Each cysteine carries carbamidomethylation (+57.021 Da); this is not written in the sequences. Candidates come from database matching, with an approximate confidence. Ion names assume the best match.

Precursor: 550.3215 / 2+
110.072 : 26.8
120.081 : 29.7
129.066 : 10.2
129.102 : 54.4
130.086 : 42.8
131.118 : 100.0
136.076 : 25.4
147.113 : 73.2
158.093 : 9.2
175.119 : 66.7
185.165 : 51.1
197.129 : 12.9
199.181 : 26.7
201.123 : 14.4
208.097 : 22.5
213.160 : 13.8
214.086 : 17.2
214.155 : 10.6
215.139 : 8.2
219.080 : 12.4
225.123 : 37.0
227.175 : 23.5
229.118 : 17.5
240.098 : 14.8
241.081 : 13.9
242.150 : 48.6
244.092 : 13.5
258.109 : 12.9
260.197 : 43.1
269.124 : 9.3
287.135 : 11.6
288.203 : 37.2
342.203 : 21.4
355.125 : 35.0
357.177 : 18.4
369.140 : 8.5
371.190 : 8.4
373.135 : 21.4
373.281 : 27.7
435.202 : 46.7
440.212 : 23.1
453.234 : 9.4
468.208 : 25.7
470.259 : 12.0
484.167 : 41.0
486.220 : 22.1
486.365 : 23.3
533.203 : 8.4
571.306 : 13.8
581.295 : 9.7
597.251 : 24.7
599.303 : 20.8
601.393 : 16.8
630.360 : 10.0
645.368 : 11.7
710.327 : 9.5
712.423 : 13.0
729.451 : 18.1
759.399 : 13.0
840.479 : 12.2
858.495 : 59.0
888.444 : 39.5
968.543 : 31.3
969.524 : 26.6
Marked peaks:
  147.113 y_1 +K
  260.197 y_2 +I
  373.281 y_3 +L
  486.365 y_4 +L
  601.393 y_5 +D
  729.451 y_6 +Q
  858.495 y_7 +E
  242.150 b_2 +LQ
  371.190 b_3 +E
  129.102 y_1-H2O
  130.086 y_1-NH3
  712.423 y_6-NH3
  840.479 y_7-H2O
  968.543 y_8-H2O
  969.524 y_8-NH3
  225.123 b_2-NH3
  597.251 b_5-NH3
  214.155 a_2
  342.203 internal DLL
  355.125 internal EQD-H2O
  357.177 internal QDL
  373.135 internal EQD
  470.259 internal QDLL
  486.220 internal EQDL
Interpretation: LQEQDLLIK
Certainty: firm
Modified residues: none
Chemical formula: C49H86N12O16
Calculated monoisotopic mass: 1098.6285 Da
Cleavages seen: 7 of 8
Residues whose order the peaks leave open: L1-Q2

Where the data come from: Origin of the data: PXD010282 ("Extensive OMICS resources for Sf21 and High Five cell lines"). Organisms in this study: Spodoptera frugiperda and Trichoplusia ni. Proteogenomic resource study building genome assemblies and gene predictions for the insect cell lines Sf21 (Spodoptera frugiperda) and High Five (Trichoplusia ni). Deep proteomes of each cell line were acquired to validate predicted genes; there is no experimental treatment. Sample details: strain: Sf21; material: cells; extract: tryptic peptides, high pH reversed-phase prefractionated; method: MaxQuant Andromeda peak list, HCD FTMS. Proteolysis was carried out with trypsin. Fragment m/z values are singly charged equivalents where a charge could be assigned, and as recorded otherwise.